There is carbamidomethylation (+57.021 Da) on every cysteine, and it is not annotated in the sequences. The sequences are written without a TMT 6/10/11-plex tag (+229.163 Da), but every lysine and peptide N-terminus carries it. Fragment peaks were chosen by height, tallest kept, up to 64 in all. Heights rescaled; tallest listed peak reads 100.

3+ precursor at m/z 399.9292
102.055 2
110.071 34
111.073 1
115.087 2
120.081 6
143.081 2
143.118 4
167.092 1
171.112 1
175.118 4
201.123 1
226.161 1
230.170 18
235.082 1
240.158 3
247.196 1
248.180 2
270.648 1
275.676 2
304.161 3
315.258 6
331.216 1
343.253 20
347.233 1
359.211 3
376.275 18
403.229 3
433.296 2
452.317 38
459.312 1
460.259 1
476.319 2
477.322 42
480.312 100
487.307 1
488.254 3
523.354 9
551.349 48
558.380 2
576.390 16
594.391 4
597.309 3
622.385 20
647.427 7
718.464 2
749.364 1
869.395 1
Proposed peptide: LHAAVTK
Confidence: high, 99%
Alternatives: none
Chemical formula: C49[13C]8H98N12[15N]2O13 | Theoretical neutral mass: 1196.7647 Da | Observed mass: 1196.766 Da | Order taken from the database: none
What each peak is:
b2: 480.312
b3: 551.349
y2: 477.322
a2: 452.317
imm H: 110.071
b4: 622.385
b1: 343.253
y1: 376.275
tag ion: 230.170
y3: 576.390
a3: 523.354
y4: 647.427
a1: 315.258
a4: 594.391
AV-CO internal: 143.118
y5+++: 240.158
AA-CO internal: 115.087
y3-H2O: 558.380
AA internal: 143.081
y5: 718.464
imm H isotope: 111.073
y2-H2O: 459.312
VT internal: 201.123
AV internal: 171.112

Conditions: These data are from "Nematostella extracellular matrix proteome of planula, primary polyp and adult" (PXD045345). This one is from Nematostella vectensis. Sample details: material: decellularized mesoglea (extracellular matrix). Protease for the digest: trypsin. What were the spectra measured on? Q Exactive.